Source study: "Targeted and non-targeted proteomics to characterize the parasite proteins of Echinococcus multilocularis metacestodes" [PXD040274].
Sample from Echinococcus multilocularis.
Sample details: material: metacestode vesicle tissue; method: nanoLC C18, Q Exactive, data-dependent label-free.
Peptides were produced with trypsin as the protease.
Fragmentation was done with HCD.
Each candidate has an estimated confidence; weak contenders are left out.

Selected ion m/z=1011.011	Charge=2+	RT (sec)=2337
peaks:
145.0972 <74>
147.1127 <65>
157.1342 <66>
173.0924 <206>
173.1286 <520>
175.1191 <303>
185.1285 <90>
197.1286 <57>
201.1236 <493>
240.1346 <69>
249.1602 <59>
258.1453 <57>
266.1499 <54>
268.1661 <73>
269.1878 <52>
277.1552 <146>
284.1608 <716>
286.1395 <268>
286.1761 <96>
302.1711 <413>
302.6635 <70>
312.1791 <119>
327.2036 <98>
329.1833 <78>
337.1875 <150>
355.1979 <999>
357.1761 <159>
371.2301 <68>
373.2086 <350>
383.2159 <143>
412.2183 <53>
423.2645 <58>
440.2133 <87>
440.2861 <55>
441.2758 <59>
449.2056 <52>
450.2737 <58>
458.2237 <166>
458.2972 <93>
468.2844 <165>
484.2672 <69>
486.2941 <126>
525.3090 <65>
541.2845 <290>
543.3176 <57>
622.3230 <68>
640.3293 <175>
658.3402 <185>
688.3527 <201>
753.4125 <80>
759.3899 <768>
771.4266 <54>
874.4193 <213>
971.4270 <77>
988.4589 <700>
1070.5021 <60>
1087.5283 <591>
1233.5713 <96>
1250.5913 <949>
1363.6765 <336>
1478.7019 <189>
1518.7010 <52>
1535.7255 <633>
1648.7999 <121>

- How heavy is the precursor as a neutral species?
  2020.007 Da. Working: subtract the proton mass 1.00728 from the m/z, then multiply by 2.

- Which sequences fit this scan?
  SLTALGDIYVNDAFGTAHR, probability 0.99

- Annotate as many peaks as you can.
  355.20 -> b4-H2O, 1250.59 -> y11, 759.39 -> y7, 284.16 -> b3-H2O, 988.46 -> y9, 1535.73 -> y14, 1087.53 -> y10, 173.13 -> a2, 201.12 -> b2, 302.17 -> b3, 373.21 -> b4, 1363.68 -> y12, 175.12 -> y1, 541.28 -> y5, 286.14 -> int LGD, 874.42 -> y8, 173.09 -> int TA, 688.35 -> y6, 1478.70 -> y13, 658.34 -> b7, 640.33 -> b7-H2O, 468.28 -> b5-H2O, 357.18 -> int ALGD, 277.16 -> int IY, 383.22 -> y3, 486.29 -> b5, 1648.80 -> y15, 312.18 -> y2, 286.18 -> int LTA, 1233.57 -> y11-NH3, 458.30 -> a5, 185.13 -> int AL, 753.41 -> b8-H2O, 971.43 -> y9-NH3, 145.10 -> int TA-CO, 268.17 -> int LTA-H2O, 484.27 -> y4, 157.13 -> int AL-CO, 525.31 -> b6-H2O, 1070.50 -> y10-NH3, 249.16 -> int IY-CO, 543.32 -> b6, 771.43 -> b8, 1518.70 -> y14-NH3, 449.21 -> int GDIY

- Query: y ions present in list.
  y1, y2, y3, y4, y5, y6, y7, y8, y9, y10, y11, y12, y13, y14 and y15.

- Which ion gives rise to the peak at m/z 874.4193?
  m/z 874.4193 is identified as y8, representing the last 8 residues (DAFGTAHR), charge 1+.